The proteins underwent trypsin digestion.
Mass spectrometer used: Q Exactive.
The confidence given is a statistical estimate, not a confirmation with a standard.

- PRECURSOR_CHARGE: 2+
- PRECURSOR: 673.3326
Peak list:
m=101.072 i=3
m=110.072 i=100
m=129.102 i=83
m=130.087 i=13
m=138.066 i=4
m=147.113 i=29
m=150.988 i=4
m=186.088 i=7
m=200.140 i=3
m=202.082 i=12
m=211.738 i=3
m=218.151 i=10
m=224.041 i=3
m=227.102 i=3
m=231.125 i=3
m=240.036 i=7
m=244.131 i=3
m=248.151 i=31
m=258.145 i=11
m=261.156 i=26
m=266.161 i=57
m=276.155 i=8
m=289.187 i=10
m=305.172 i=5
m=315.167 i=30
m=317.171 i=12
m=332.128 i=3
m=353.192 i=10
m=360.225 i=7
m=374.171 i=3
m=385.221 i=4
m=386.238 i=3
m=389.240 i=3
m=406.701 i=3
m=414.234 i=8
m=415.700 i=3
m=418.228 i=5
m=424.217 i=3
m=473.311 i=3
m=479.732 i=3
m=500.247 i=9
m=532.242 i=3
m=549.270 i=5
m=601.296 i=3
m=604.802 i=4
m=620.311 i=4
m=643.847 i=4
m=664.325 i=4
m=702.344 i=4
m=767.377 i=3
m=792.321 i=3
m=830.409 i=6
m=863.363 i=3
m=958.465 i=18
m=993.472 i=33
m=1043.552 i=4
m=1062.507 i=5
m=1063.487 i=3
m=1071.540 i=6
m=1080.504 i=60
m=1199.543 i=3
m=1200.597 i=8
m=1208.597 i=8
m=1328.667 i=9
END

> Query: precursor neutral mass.
Result 1344.651 Da; calc: (m/z − 1.00728) × 2.

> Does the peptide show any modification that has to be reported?
No, there is none to report.

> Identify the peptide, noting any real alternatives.
1) HKSPEFAMEAAK (confidence 0.99)

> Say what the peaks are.
110.072 = H immonium, 129.102 = y1-18, 130.087 = y1-17, 147.113 = y1, 200.140 = y2-18, 218.151 = y2, 227.102 = int PE, 248.151 = b2-18, 266.161 = b2, 289.187 = y3, 332.128 = int AME, 353.192 = b3, 374.171 = int PEF, 418.228 = y4, 532.242 = y5-17, 549.270 = y5, 604.802 = y11^2, 620.311 = y6, 664.325 = precursor-18^2, 767.377 = y7, 993.472 = y9, 1063.487 = y10-17, 1080.504 = y10, 1199.543 = b11, 1208.597 = y11

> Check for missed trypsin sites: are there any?
Cleavage did not occur after K2; the total is 1.

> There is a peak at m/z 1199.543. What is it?
At m/z 1199.543 the ion is b11, which denotes the first 11 residues (HKSPEFAMEAA), charge 1+.

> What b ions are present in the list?
b2, b3 and b11.

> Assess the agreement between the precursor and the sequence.
The error is +0.8 ppm, given a calculated m/z of 673.3321.